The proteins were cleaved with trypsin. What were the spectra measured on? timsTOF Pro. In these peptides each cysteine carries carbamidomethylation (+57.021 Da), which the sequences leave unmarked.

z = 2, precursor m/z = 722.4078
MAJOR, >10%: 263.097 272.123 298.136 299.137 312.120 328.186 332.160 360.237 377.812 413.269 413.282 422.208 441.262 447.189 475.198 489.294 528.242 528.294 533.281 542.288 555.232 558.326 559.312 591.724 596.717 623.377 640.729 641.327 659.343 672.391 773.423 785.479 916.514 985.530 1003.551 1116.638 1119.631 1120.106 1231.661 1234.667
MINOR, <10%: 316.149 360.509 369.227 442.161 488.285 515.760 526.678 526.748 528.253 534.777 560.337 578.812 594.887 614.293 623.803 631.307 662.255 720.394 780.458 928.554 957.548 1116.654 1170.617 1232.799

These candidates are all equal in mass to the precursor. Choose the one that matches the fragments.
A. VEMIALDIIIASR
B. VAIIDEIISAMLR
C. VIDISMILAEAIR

VIDISMILAEAIR (C). Per candidate, the matched b and y ions number 0 for A, 0 for B and 12 for C.

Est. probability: 0.99
Fragment annotation:
internal AEA	272.12
internal DIS-H2O	298.14
internal DIS	316.15
b3	328.19
internal ISM	332.16
a4	413.27
b4	441.26
internal DISM	447.19
y4	488.29
b5	528.29
y5-NH3	542.29
y5	559.31
b6-H2O	641.33
b6	659.34
y6	672.39
y7	785.48
y8	916.51
y9-H2O	985.53
y9	1003.55
y10	1116.64
y11	1231.66